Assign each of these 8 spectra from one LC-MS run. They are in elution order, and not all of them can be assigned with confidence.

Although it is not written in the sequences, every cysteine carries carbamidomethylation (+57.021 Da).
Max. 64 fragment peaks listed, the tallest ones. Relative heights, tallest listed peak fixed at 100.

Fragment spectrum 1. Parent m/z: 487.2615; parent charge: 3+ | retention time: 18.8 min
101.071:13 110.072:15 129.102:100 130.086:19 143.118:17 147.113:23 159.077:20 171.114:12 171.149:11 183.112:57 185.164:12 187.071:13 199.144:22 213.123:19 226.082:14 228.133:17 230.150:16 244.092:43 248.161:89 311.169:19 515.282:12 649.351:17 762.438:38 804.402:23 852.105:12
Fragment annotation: 147.113 (y1 +K), 248.161 (y2 +T), 649.351 (y6), 762.438 (y7 +L), 228.133 (b2 +LN), 129.102 (y1-H2O), 130.086 (y1-NH3), 230.150 (y2-H2O), 101.071 (imm(Q))
Proposed peptide: LNQDQVLSKADTK, probability 90%
PTMs: none
Molecular formula: C61H106N18O23
Stretches of unproven order: L1-N2, Q3-V6, S8-D11

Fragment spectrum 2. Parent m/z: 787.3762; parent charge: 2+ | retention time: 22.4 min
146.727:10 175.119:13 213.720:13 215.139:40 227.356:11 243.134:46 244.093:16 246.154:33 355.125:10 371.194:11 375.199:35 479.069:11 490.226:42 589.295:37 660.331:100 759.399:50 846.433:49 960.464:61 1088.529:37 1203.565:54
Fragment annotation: 175.119 (y1 +R), 246.154 (y2 +A), 375.199 (y3 +E), 490.226 (y4 +D), 589.295 (y5 +V), 660.331 (y6 +A), 759.399 (y7 +V), 846.433 (y8 +S), 1088.529 (y10 +QN), 1203.565 (y11 +D), 243.134 (b2 +LE), 371.194 (b3 +Q), 215.139 (a2), 244.093 (internal QD)
Proposed peptide: LEQDQNSVAVDEAR, probability 99%
PTMs: none
Molecular formula: C63H104N20O27
Stretches of unproven order: L1-E2, Q5-N6

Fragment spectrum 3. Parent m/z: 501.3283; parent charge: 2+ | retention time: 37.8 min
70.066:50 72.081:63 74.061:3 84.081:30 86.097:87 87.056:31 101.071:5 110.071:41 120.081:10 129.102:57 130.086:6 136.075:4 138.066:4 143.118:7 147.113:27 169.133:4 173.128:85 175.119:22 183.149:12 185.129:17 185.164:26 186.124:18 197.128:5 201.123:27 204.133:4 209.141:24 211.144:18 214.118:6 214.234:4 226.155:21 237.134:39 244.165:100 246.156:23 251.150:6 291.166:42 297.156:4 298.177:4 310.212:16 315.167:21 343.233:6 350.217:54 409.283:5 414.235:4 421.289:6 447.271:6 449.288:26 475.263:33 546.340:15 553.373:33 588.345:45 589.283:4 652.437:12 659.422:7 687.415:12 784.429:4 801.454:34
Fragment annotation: 147.113 (y1 +K), 244.165 (y2 +P), 343.233 (y3 +V), 553.373 (y5 +PI), 652.437 (y6 +V), 350.217 (b3 +VLH), 449.288 (b4 +V), 546.340 (b5 +P), 659.422 (b6 +I), 129.102 (y1-H2O), 130.086 (y1-NH3), 226.155 (y2-H2O), 185.164 (a2), 421.289 (a4), 169.133 (internal VP-CO), 183.149 (internal PI-CO), 197.128 (internal VP), 209.141 (internal HV-CO), 211.144 (internal PI), 237.134 (internal HV), 251.150 (internal LH), 310.212 (internal VPI), 409.283 (internal VPIV), 447.271 (internal LHVP), 70.066 (imm(P)), 72.081 (imm(V)), 84.081 (imm(K-NH3)), 86.097 (imm(L/I)), 110.071 (imm(H))
Proposed peptide: VLHVPIVPK, probability 98%
PTMs: none
Molecular formula: C49H84N12O10
Stretches of unproven order: V1-H3

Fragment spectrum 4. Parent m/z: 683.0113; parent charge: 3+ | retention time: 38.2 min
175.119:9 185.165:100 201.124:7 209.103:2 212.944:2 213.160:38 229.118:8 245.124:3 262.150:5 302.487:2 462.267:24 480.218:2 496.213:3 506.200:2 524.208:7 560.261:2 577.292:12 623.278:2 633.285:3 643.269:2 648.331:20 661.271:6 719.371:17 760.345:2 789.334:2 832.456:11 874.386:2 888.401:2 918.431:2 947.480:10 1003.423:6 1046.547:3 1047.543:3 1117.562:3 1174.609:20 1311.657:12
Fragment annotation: 175.119 (y1 +R), 262.150 (y2 +S), 462.267 (y4 +SI), 577.292 (y5 +D), 648.331 (y6 +A), 719.371 (y7 +A), 832.456 (y8 +L), 947.480 (y9 +D), 1046.547 (y10 +V), 1174.609 (y12 +GA), 1311.657 (y13 +H), 213.160 (b2 +IV), 245.124 (y2-NH3), 560.261 (y5-NH3), 185.165 (a2), 201.124 (internal SI), 209.103 (internal AH), 229.118 (internal VE), 1047.543 (y10 M+1)
Proposed peptide: IVEADAHHGAVDLAADSISR, probability 99%
PTMs: none
Molecular formula: C86H139N27O31
Stretches of unproven order: I1-V2, E3-H7, G9-A10, S17-I18

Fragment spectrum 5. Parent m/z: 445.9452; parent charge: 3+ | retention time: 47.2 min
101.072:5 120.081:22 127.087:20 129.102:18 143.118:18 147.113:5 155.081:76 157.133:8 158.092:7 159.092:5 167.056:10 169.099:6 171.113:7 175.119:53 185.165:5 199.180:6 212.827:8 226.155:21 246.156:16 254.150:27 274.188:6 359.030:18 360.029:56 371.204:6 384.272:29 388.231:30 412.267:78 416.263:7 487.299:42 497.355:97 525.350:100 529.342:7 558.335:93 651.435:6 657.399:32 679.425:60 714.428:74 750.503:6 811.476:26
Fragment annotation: 175.119 (y1 +R), 274.188 (y2 +V), 388.231 (y3 +N), 487.299 (y4 +V), 558.335 (y5 +A), 657.399 (y6 +V), 714.428 (y7 +G), 811.476 (y8 +P), 412.267 (b4), 525.350 (b5 +I), 679.425 (b7 +PG), 158.092 (y1-NH3), 371.204 (y3-NH3), 127.087 (b2-NH3²⁺), 416.263 (b9-H2O²⁺), 384.272 (a4), 497.355 (a5), 651.435 (a7), 143.118 (internal VA-CO), 155.081 (internal PG), 171.113 (internal VA), 254.150 (internal PGV)
Proposed peptide: RLAAIPGVAVNVR, probability 99%
PTMs: none
Molecular formula: C59H106N20O15
Stretches of unproven order: R1-A4

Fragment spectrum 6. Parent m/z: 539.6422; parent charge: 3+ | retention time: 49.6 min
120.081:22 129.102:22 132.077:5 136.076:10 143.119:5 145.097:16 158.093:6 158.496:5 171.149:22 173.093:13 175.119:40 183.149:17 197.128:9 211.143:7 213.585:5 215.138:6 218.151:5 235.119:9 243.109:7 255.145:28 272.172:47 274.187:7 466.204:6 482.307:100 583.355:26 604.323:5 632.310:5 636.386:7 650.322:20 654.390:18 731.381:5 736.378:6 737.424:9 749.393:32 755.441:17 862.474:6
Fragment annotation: 175.119 (y1 +R), 272.172 (y2 +P), 482.307 (y4 +PI), 583.355 (y5 +T), 654.390 (y6 +A), 755.441 (y7 +T), 466.204 (b5), 650.322 (b7 +AL), 749.393 (b8 +V), 862.474 (b9 +L), 158.093 (y1-NH3), 255.145 (y2-NH3), 636.386 (y6-H2O), 737.424 (y7-H2O), 632.310 (b7-H2O), 731.381 (b8-H2O), 145.097 (internal TA-CO), 173.093 (internal TA), 183.149 (internal PI-CO), 197.128 (internal LT-H2O), 211.143 (internal PI), 215.138 (internal LT), 235.119 (internal PH)
Proposed peptide: GSSPHALVLTATPIPR, probability 99%
PTMs: none
Molecular formula: C72H121N21O21
Stretches of unproven order: G1-H5, A6-L7, P13-I14

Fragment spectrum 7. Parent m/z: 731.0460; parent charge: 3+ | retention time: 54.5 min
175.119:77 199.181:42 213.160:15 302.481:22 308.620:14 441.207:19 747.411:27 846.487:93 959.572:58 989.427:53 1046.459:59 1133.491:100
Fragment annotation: 175.119 (y1 +R), 989.427 (y8), 1046.459 (y9 +G), 1133.491 (y10 +S), 747.411 (b7), 846.487 (b8 +V), 959.572 (b9 +L), 213.160 (internal VL)
Proposed peptide: EPRPAPVVLVSGPEEVCAER, probability 90%
PTMs: only the fixed ones
Molecular formula: C94H155N27O31S
Stretches of unproven order: E1-V7, P13-E19

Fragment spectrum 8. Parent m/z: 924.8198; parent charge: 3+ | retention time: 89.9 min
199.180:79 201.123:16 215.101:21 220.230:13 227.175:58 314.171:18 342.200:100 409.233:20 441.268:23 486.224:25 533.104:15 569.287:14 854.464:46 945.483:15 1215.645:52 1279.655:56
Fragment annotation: 409.233 (y3 +PHR), 854.464 (y8), 1279.655 (y13), 227.175 (b2 +LL), 342.200 (b3 +D), 441.268 (b4 +V), 199.180 (a2), 201.123 (internal VT), 215.101 (internal DV), 314.171 (internal DVV)
Proposed peptide: LLDVVTPLTQEHFGPGVDAGLGFPHR, probability 60%

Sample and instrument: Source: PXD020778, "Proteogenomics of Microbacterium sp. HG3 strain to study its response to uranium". This one is from Microbacterium sp. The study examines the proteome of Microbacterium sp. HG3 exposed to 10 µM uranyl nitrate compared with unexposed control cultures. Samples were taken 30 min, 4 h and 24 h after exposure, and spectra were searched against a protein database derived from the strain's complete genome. Recorded for this sample: strain: HG3. Digestion protease: trypsin. What were the spectra measured on? Q Exactive HF.